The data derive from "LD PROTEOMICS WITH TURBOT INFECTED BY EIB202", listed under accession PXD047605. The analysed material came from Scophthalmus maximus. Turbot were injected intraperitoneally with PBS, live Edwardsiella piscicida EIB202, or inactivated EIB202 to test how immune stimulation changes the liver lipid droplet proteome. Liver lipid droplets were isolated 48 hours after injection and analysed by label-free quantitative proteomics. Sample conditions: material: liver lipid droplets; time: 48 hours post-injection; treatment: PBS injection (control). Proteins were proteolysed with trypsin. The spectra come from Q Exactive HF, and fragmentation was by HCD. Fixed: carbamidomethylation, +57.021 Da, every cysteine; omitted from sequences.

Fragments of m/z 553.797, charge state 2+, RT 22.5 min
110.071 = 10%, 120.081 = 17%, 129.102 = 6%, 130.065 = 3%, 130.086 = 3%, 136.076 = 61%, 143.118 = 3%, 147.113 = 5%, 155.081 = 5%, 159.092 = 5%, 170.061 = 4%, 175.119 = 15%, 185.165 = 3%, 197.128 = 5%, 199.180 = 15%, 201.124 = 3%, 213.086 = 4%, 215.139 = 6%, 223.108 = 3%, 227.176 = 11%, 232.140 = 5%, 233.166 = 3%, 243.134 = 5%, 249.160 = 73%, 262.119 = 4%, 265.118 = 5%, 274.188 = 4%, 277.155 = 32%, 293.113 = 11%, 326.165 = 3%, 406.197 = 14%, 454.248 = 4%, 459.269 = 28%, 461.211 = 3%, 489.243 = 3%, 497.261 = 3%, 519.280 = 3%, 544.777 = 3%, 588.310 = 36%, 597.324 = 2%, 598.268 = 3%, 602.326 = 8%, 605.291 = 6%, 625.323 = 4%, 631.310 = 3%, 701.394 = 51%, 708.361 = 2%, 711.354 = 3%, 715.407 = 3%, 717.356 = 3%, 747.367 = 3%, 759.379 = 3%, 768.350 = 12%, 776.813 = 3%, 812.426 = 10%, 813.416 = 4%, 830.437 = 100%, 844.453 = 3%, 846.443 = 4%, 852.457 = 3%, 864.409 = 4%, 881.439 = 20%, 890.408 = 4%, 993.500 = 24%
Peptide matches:
1. LYELEGQVR (prob. 0.99)
Modifications: none
Molecular formula: C49H79N13O16
Intensity explained: 68%
Bond coverage: 7 of 8
Peak labels:
- 175.119: y1
- 274.188: y2
- 459.269: y4
- 588.310: y5
- 701.394: y6
- 830.437: y7
- 993.500: y8
- 277.155: b2
- 406.197: b3
- 519.280: b4
- 812.426: y7-H2O
- 813.416: y7-NH3
- 249.160: a2
- 215.139: int. EL-CO
- 243.134: int. EL
- 265.118: int. YE-CO
- 293.113: int. YE
- 136.076: imm Y
Probably co-isolated: FNEILAENR (2+), giving b2 262.119, y4 489.243, y5 602.326, y6 715.407, y7 844.453